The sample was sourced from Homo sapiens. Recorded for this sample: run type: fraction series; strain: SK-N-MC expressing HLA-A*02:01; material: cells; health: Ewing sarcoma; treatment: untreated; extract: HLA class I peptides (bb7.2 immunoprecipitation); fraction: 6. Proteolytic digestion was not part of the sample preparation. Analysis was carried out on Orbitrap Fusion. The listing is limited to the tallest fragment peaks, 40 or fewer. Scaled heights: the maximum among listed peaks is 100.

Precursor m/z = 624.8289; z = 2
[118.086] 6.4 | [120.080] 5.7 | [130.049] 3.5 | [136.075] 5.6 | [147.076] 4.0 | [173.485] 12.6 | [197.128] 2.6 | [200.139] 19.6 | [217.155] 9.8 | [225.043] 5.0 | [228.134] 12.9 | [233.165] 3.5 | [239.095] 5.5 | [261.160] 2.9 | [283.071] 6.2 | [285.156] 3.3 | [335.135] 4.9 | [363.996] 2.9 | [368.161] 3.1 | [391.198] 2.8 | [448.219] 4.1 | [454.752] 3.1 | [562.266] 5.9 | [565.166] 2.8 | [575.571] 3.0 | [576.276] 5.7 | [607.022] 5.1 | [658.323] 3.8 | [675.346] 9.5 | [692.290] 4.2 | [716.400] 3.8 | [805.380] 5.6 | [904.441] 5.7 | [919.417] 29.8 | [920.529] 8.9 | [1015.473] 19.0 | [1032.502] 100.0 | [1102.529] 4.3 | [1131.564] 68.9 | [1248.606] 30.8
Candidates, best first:
1. NIYGNIEDLVV (confidence 0.99)
Mods: none; Calculated mass: 1247.6398 Da; Matched intensity: 69%; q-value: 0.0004; Protein match: Alkyldihydroxyacetonephosphate synthase, peroxisomal (AGPS, O00116); Order taken from the database: N1-I2, E7-D8
Peak identities:
118.086,y1
136.075,immonium Y
200.139,a2
217.155,y2
228.134,b2
285.156,int GNI
335.135,int YGN
391.198,b3
448.219,b4
562.266,b5
658.323,b6-17
675.346,b6
919.417,b8
1015.473,b9-17
1032.502,b9
1131.564,b10